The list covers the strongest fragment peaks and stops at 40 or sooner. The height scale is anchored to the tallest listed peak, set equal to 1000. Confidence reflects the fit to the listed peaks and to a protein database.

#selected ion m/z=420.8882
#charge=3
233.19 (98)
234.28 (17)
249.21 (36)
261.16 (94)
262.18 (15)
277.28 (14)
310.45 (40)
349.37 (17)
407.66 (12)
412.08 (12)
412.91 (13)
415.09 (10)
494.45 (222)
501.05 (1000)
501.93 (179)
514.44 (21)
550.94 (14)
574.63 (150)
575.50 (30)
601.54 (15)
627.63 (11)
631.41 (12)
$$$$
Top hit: LFFGVHVDNGR
Conf.: 90%
Modifications: none; Monoisotopic mass: 1259.6411 Da; Error: +1.3 ppm; Backbone bonds with an ion: 2 of 10; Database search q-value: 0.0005; Neutral mass: 1259.643 Da; Stretches of unproven order: F3-R11
Ions assigned: 501.05 y9++; 574.63 y10++; 261.16 b2

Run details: Biological source: Selaginella moellendorffii. Sample details: run type: fraction series; material: green tissue; extract: native protein extract, size exclusion chromatography; fraction: SEC fraction 26. Digestion was done with trypsin. Acquisition instrument: Orbitrap Fusion Lumos. Fragments were measured at unit resolution, so match them within 0.5 m/z.